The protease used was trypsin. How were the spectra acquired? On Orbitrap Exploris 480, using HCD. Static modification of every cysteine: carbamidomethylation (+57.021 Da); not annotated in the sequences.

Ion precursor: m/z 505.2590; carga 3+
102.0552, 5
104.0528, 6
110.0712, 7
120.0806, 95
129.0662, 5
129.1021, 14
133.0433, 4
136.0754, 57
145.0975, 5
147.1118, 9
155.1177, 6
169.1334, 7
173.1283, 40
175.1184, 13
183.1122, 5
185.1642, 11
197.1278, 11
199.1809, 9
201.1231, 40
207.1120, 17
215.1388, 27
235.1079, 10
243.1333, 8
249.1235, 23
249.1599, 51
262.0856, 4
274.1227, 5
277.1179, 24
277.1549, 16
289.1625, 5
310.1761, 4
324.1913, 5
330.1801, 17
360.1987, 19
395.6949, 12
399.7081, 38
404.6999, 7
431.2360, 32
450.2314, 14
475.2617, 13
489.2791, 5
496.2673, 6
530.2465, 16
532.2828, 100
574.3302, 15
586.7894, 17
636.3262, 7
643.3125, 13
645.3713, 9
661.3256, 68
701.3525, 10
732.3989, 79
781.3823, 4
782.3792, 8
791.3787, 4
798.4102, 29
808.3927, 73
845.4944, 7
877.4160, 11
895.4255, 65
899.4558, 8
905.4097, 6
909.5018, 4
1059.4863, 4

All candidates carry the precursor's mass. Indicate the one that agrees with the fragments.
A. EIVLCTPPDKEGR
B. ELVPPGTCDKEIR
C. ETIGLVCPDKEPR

The answer is A. The b and y ions that match come to 12 for A, 4 for B and 1 for C.

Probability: 99%
Identified fragments: 175.1184 = y1; 489.2791 = y4; 701.3525 = y6; 798.4102 = y7; 399.7081 = y7^2; 899.4558 = y8; 450.2314 = y8^2; 1059.4863 = y9; 530.2465 = y9^2; 586.7894 = y10^2; 636.3262 = y11^2; 243.1333 = b2; 781.3823 = y7-17; 324.1913 = b3-18; 661.3256 = b12-18^2; 102.0552 = a1; 215.1388 = a2; 133.0433 = C(cam) immonium
Looks chimeric with: LSFETAANR/2 at m/z 504.76, with 201.1231 = b2; 289.1625 = y2; 360.1987 = y3; 431.2360 = y4; 532.2828 = y5; 808.3927 = y7; 895.4255 = y8